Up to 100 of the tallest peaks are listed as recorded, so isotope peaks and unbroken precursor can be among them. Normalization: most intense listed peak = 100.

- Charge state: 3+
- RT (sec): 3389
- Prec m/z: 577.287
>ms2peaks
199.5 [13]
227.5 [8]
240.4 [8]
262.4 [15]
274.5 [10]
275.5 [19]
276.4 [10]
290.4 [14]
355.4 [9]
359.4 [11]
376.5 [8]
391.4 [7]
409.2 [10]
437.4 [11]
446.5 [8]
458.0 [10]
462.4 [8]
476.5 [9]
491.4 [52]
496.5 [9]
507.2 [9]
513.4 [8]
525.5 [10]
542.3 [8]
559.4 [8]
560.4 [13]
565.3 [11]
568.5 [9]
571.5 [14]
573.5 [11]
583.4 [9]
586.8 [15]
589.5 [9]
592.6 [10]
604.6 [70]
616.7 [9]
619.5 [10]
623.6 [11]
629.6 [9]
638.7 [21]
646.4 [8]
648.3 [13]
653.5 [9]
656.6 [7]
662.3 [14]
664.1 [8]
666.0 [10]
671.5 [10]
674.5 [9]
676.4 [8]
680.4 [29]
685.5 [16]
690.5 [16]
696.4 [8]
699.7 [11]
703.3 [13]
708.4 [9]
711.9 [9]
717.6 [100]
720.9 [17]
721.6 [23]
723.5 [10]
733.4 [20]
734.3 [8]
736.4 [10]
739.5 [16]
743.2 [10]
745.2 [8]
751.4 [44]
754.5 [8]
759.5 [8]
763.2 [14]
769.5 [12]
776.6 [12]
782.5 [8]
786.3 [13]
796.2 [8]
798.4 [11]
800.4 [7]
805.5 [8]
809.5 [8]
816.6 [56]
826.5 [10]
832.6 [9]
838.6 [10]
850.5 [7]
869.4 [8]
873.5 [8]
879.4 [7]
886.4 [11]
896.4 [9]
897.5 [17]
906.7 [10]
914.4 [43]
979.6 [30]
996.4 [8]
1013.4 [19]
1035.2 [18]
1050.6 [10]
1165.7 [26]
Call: C[Carbamidomethyl]EFQDAYVLISEKK
Reliability: 99%
Modified residues: carbamidomethylation on C1
Chemical formula: C77H120N18O25S
Calculated mass: 1728.8393 Da
Matched intensity: 43%
Bonds covered: 10 of 13
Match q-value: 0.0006
Taxon: Pogona vitticeps
Observed mass: 1728.839 Da
Residues the ladder does not order: C1-F3
Fragment annotation: y6 717.6 | y5 604.6 | y7 816.6 | y4 491.4 | b6 751.4 | b7 914.4 | y8 979.6 | b5 680.4 | y10 1165.7 | b6-H2O 733.4 | y2 275.5 | b8 1013.4 | precursor-H2O^3 571.5 | b5-H2O 662.3 | b3 437.4 | b4 565.3 | b7^2 458.0 | y9 1050.6 | a3 or y7^2 409.2 | b8^2 507.2 | y10^2 583.4 | b11^2 664.1

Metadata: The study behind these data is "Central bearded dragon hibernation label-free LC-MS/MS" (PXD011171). This sample is of Pogona vitticeps origin. Tissue homogenized in RIPA buffer with protease inhibitors, trypsin digestion, nanoLC C18 60 min gradient, Orbitrap Fusion Lumos positive DDA, HCD with ion-trap MS2, label-free quantification, Mascot search. Protease for the digest: trypsin. The mass spectrometer was Orbitrap Fusion Lumos. Expect fragment mass errors of up to 0.5 m/z.